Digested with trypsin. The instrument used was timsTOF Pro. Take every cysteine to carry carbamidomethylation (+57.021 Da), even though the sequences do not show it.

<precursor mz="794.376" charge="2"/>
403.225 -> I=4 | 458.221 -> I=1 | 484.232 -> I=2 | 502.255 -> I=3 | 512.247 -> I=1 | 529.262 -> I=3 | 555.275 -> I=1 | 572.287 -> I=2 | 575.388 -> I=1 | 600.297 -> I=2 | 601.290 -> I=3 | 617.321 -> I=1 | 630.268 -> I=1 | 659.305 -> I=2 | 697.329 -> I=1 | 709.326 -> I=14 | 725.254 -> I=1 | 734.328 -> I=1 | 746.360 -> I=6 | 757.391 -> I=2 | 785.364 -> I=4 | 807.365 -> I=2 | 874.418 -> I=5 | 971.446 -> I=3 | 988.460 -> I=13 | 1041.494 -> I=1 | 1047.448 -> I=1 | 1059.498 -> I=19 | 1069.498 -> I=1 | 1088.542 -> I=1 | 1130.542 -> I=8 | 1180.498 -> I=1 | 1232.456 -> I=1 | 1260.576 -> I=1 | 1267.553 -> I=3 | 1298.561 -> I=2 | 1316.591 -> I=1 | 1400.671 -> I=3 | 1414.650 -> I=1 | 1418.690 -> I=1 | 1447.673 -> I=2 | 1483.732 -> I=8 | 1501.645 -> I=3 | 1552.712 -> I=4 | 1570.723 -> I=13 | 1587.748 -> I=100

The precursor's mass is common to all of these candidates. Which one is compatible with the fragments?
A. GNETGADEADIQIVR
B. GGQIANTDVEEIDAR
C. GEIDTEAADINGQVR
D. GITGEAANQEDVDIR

D
Match counts for b and y ions: 0 for A, 0 for B, 0 for C and 13 for D.

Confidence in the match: 99%
Ions assigned:
* 1587.748 = precursor
* 1059.498 = y9
* 709.326 = y13++
* 988.460 = y8
* 1130.542 = y10
* 746.360 = y6
* 874.418 = y7
* 785.364 = precursor-H2O++
* 403.225 = y3
* 971.446 = b10
* 529.262 = b6
* 600.297 = b7
* 1316.591 = y12
* 1041.494 = y9-H2O
* 458.221 = b5
* 617.321 = y5